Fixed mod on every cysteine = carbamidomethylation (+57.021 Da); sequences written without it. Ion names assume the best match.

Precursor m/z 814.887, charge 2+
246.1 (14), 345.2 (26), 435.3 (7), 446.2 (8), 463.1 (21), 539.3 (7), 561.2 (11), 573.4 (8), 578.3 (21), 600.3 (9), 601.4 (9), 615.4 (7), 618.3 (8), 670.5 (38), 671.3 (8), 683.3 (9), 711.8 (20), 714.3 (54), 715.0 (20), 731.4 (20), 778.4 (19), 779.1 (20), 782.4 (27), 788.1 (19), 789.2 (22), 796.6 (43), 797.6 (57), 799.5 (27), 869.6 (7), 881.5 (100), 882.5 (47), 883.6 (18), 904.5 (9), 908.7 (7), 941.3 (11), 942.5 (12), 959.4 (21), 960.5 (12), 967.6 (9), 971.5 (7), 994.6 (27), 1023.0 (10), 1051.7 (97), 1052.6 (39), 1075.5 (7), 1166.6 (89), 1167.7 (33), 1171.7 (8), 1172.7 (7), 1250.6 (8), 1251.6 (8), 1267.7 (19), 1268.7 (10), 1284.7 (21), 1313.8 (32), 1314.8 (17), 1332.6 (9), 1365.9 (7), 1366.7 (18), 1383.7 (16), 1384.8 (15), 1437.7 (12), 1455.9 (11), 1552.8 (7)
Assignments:
246.1 → y2
345.2 → y3
435.3 → a4
446.2 → b4-NH3
463.1 → b4
561.2 → b5-NH3
573.4 → y5
578.3 → b5
618.3 → b6-NH3
670.5 → y6
671.3 → y6 isotope
714.3 → y13++
731.4 → b7-NH3
881.5 → y8
882.5 → y8 isotope
941.3 → b9-H2O
942.5 → b9-NH3
959.4 → b9
960.5 → b9 isotope
994.6 → y9
1051.7 → y10
1052.6 → y10 isotope
1166.6 → y11
1167.7 → y11 isotope
1171.7 → b11
1172.7 → b11 isotope
1267.7 → b12-NH3
1268.7 → b12-NH3 isotope
1284.7 → b12
1313.8 → y12
1314.8 → y12 isotope
1365.9 → b13-H2O
1366.7 → b13-NH3
1383.7 → b13
1384.8 → b13 isotope
1437.7 → b14-NH3
Shortlist:
1) SNNFDGLNN[Ammonia-loss]PDIVAR	40%
2) SNNFDGLN[Ammonia-loss]NPDIVAR	35%
3) something else	25%
Positional isomers that this scan does not fully resolve.
Neutral mass: 1627.759 Da

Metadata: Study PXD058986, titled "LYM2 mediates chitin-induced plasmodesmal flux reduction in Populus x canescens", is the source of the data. Taxonomy: Populus tremula x Populus alba. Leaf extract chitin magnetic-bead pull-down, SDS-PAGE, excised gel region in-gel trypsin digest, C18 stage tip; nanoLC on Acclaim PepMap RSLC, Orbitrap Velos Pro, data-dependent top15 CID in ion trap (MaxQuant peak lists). Sample details: strain: INRA 717-1B4; material: leaf; extract: chitin bead affinity pull-down, SDS-PAGE gel slice in-gel tryptic digest. The enzyme used for digestion was trypsin. For these measurements the instrument was LTQ Orbitrap Velos. Fragment m/z values are accurate only to about 0.5.